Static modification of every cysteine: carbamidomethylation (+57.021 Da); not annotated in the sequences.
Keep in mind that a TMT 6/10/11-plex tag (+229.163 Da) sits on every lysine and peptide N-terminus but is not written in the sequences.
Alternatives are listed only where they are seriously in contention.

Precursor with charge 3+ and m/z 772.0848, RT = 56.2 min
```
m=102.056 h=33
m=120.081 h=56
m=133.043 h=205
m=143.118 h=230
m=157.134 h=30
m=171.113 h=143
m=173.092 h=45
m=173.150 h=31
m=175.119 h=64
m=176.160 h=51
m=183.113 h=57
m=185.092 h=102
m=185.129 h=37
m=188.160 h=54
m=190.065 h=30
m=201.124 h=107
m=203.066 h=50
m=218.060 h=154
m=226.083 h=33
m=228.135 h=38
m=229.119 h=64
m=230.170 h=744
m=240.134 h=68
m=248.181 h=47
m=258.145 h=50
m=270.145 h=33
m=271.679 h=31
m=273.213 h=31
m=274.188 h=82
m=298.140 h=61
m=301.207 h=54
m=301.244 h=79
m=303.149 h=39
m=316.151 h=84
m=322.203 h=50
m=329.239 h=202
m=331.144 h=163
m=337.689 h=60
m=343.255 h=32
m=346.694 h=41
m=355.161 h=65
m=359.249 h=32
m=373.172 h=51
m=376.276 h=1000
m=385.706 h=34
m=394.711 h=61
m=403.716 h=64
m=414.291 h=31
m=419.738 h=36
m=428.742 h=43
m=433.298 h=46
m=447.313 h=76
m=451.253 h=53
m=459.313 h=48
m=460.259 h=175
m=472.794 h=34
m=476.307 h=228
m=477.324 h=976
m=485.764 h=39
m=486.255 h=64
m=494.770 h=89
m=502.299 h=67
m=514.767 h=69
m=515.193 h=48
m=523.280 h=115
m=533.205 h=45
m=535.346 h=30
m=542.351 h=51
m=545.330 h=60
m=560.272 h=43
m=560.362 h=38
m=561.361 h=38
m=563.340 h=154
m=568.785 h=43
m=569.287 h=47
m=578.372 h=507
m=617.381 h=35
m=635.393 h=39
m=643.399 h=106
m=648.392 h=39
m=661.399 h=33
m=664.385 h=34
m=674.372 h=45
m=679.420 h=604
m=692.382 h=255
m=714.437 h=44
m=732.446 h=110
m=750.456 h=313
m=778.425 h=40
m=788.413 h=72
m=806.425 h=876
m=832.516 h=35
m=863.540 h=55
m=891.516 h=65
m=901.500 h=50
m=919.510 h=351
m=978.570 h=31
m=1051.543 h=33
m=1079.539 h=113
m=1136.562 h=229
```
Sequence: VFSENLCGLSDLATTTK
P(correct): 0.99
Formula: C95[13C]8H170N22[15N]2O33S
Precursor mass error: +1.5 ppm
Intensity explained: 78%
Protein match: Myosin-binding protein H (Mybph, P70402)
Protein positions: 346-362
Order taken from the database: L9-S10
Fragment matches: 376.28 (y1), 477.32 (y2), 806.43 (b5), 230.17 (tag ion), 679.42 (y4), 578.37 (y3), 919.51 (b6), 750.46 (y5), 692.38 (b4), 143.12 (GL-CO internal), 1136.56 (b8), 476.31 (b2), 133.04 (immonium C(cam)), 329.24 (b1), 331.14 (LCG internal), 218.06 (CG internal), 563.34 (b3), 171.11 (GL internal), 1079.54 (b7), 732.45 (y5-H2O), 201.12 (LS internal), 316.15 (LSD internal), 301.24 (a1), 788.41 (b5-H2O), 240.13 (GLS-H2O internal), 891.52 (a6), 229.12 (DL internal), 298.14 (LSD-H2O internal), 545.33 (b3-H2O), 183.11 (LS-H2O internal), 120.08 (immonium F), 863.54 (y6), 373.17 (GLSD internal), 258.15 (GLS internal), 901.50 (b6-H2O), 203.07 (SD internal), 459.31 (y2-H2O), 173.09 (AT internal), 674.37 (b4-H2O), 778.43 (a5), 228.14 (NL internal), 560.36 (y3-H2O), 185.13 (LA internal), 664.39 (a4), 102.06 (immonium E), 1051.54 (a7), 359.25 (y1-NH3), 978.57 (y7), 535.35 (a3), 190.07 (CG-CO internal), 157.13 (LA-CO internal)

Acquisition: Species sampled: Mus musculus. The digest was prepared with trypsin. Which instrument and fragmentation? Q Exactive and HCD.